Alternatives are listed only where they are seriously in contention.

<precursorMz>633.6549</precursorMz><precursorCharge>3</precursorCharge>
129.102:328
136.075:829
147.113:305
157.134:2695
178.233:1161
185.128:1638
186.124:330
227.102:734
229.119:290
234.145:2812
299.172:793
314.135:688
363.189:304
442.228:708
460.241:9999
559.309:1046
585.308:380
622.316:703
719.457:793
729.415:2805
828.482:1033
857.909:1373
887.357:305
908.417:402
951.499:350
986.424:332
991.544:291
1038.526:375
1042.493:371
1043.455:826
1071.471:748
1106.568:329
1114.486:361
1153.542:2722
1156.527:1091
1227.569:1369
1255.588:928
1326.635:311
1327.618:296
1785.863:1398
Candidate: LANVEEHDYVGLVPESK
Confidence: confident
Next best: none
Formula: C84H131N21O29; Backbone bonds with an ion: 14 of 16; From protein: GTPase-activating protein and VPS9 domain-containing protein 1 (LOC113494592, A0A7E5VKT0); Residues: 587-603; Taxon: Trichoplusia ni
Matched peaks:
129.102	y1-H2O
136.075	imm(Y)
147.113	y1
157.134	a2
185.128	b2
227.102	int. PE
229.119	int. VE
234.145	y2
299.172	b3
314.135	int. PES
363.189	y3
442.228	y4-H2O
460.241	y4
559.309	y5
622.316	y11^2
729.415	y7
828.482	y8
857.909	y15^2
908.417	b8
991.544	y9
1071.471	b9
1106.568	y10
1227.569	b11
1785.863	y16

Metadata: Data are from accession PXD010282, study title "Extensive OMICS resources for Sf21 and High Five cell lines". Organisms in this study: Spodoptera frugiperda and Trichoplusia ni. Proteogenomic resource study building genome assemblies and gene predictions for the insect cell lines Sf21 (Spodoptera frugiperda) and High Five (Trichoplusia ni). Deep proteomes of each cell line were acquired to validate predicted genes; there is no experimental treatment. Conditions of this sample: strain: High Five; material: cells; extract: tryptic peptides, high pH reversed-phase prefractionated; method: MaxQuant Andromeda peak list, HCD FTMS. The enzyme used for digestion was trypsin. Peaks come from MaxQuant's processed lists, in which most multiply charged fragments are given as 1+.